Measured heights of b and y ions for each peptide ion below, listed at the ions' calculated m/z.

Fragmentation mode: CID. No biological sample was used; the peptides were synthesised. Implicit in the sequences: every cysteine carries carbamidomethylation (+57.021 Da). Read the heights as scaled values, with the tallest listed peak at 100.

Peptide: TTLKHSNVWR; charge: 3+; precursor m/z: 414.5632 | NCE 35
175.119	11	y1+
203.103	10	b2+
287.658	2	y4++
291.174	2	b5++
316.187	1	b3+
331.174	5	y5++
334.690	3	b6++
361.198	19	y2+
391.711	7	b7++
399.704	33	y6++
441.246	3	b8++
460.267	14	y3+
463.751	14	y7++
520.293	100	y8++
570.817	13	y9++
574.310	7	y4+
581.341	2	b5+
661.342	8	y5+
798.401	9	y6+

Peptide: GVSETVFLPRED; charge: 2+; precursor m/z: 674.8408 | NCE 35
419.188	3	y3+
438.235	4	y7++
474.219	6	b5+
516.241	100	y4+
543.801	3	b10++
573.288	16	b6+
596.796	2	y10++
608.322	12	b11++
629.325	35	y5+
646.330	11	y11++
720.356	11	b7+
776.394	54	y6+
833.440	44	b8+
875.462	19	y7+
930.493	2	b9+
1086.594	3	b10+

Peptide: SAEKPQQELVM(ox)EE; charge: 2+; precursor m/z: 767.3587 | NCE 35
277.103	22	y2+
288.119	6	b3+
416.214	10	b4+
424.138	80	y3+
506.259	2	b9++
523.207	13	y4+
555.793	1	b10++
623.803	7	y10++
629.311	22	b11++
636.291	16	y5+
641.325	12	b6+
688.324	4	y11++
693.832	56	b12++
893.392	6	y7+
898.427	25	b8+
1011.511	29	b9+
1110.579	100	b10+
1118.503	36	y9+
1246.598	10	y10+
1257.614	38	b11+

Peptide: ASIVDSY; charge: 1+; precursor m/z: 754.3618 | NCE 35
269.113	5	y2+
272.160	11	b3+
371.229	44	b4+
384.140	2	y3+
483.209	23	y4+
486.256	56	b5+
573.288	100	b6+
596.293	14	y5+
683.325	3	y6+

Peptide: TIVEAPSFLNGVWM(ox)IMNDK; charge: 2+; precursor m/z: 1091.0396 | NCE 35
376.183	15	y3+
443.250	10	b4+
507.223	23	y4+
514.287	38	b5+
611.340	3	b6+
612.281	21	y10++
620.307	21	y5+
698.372	10	b7+
742.357	5	y12++
767.343	46	y6+
845.440	33	b8+
869.918	13	y15++
934.440	31	y16++
953.422	100	y7+
958.524	62	b9+
983.974	10	y17++
1040.516	5	y18++
1052.490	28	y8+
1072.567	8	b10+
1109.512	64	y9+
1129.589	3	b11+
1223.555	13	y10+
1228.657	10	b12+
1336.639	15	y11+
1414.737	8	b13+
1483.707	5	y12+
1570.739	5	y13+
1667.792	33	y14+
1738.829	8	y15+

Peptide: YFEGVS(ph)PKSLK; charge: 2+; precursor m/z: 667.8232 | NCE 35
260.197	1	y2+
286.692	4	y5++
311.139	34	b2+
347.229	22	y3+
370.191	4	y6++
419.725	6	y7++
440.182	39	b3+
448.236	10	y8++
475.324	4	y4+
494.712	12	b8++
497.203	16	b4+
512.757	17	y9++
538.228	4	b9++
572.377	100	y5+
586.292	34	y10++
594.770	13	b10++
596.271	24	b5+
739.375	63	y6+
763.270	8	b6+
838.443	19	y7+
860.323	4	b7+
895.465	78	y8+
988.418	11	b8+
1024.507	31	y9+
1075.450	6	b9+
1171.576	3	y10+
1188.534	23	b10+

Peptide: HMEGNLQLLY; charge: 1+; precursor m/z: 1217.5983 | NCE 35
569.214	4	b5+
682.298	13	b6+
810.356	20	b7+
923.440	41	b8+
949.499	2	y8+
1036.524	100	b9+
1080.539	2	y9+

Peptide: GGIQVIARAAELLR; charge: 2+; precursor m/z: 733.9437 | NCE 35
228.134	5	b3+
288.203	3	y2+
356.193	6	b4+
398.245	2	b8++
401.287	53	y3+
414.756	2	y7++
433.764	2	b9++
450.275	2	y8++
455.261	10	b5+
469.283	3	b10++
506.817	4	y9++
530.330	8	y4+
533.804	5	b11++
556.351	6	y10++
568.345	7	b6+
590.346	5	b12++
601.367	15	y5+
620.380	12	y11++
639.382	6	b7+
646.888	3	b13++
672.404	37	y6+
676.922	8	y12++
705.433	6	y13++
795.484	17	b8+
828.505	3	y7+
866.521	18	b9+
899.542	5	y8+
937.558	16	b10+
1012.626	4	y9+
1066.600	100	b11+
1111.695	2	y10+
1179.684	29	b12+
1292.769	51	b13+

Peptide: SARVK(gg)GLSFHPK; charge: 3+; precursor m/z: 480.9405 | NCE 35
147.113	5	y1+
159.076	5	b2+
244.166	29	y2+
264.650	1	y4++
308.166	7	y5++
315.178	20	b3+
328.696	55	b5++
357.206	12	b6++
364.708	6	y6++
381.224	7	y3+
393.219	9	y7++
414.246	88	b4+
457.264	29	b8++
514.288	24	y8++
528.293	25	y4+
530.799	6	b9++
563.822	11	y9++
599.328	100	b10++
615.325	87	y5+
641.873	56	y10++
647.854	17	b11++
656.384	25	b5+
677.391	5	y11++
713.405	9	b6+
728.409	9	y6+
785.430	40	y7+
826.489	6	b7+

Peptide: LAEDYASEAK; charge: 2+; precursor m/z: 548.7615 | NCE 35
185.128	20	b2+
218.150	4	y2+
314.171	7	b3+
347.193	5	y3+
429.198	11	b4+
434.225	17	y4+
456.701	8	y8++
492.219	3	y9++
505.262	20	y5+
592.261	9	b5+
663.298	7	b6+
668.325	19	y6+
750.330	3	b7+
783.352	34	y7+
879.373	7	b8+
912.395	100	y8+
950.410	4	b9+
983.432	15	y9+

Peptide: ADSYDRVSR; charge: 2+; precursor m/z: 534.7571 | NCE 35
175.119	1	y1+
259.164	12	y4++
361.219	2	y3+
441.725	100	y7++
517.320	3	y4+
708.295	2	b6+
894.395	2	b8+

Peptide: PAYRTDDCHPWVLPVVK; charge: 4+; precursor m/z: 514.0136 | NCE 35
169.097	2	b2+
246.181	2	y2+
352.672	7	b6++
372.822	2	b9+++
405.173	2	b10+++
410.185	18	b7++
420.771	2	y7++
442.302	11	y4+
450.573	13	y11+++
467.200	7	b11+++
469.297	100	y8++
488.262	4	b4+
488.915	7	y12+++
490.201	9	b8++
500.223	13	b12+++
537.827	4	y9++
555.386	7	y5+
558.730	49	b9++
574.631	4	y14+++
603.291	4	b15+++
607.256	4	b10++
617.842	18	y10++
628.986	24	y15+++
636.314	4	b16+++
652.665	22	y16+++
654.455	16	y6+
675.355	4	y11++
704.336	4	b6+
806.372	9	b13++
819.363	2	b7+
840.534	4	y7+
904.433	7	b15++
937.587	2	y8+
979.394	4	b8+

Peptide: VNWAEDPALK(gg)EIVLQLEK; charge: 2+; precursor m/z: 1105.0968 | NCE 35
389.239	6	y3+
400.198	6	b3+
471.235	5	b4+
517.298	8	y4+
600.278	5	b5+
630.382	19	y5+
663.903	1	y10++
699.422	4	y11++
715.305	13	b6+
729.451	16	y6+
747.948	23	y12++
805.462	4	y13++
842.535	11	y7+
869.983	2	y14++
883.394	7	b8+
905.501	11	y15++
910.981	1	b15++
967.523	2	b16++
971.577	23	y8+
996.479	14	b9+
998.541	15	y16++
1032.044	2	b17++
1055.563	7	y17++
1213.715	24	y9+
1238.616	6	b10+
1326.799	12	y10+
1367.659	5	b11+
1397.836	4	y11+
1480.743	7	b12+
1494.889	100	y12+
1579.812	8	b13+
1609.916	26	y13+
1692.896	8	b14+
1738.958	13	y14+
1809.996	5	y15+
1820.954	4	b15+
1934.038	2	b16+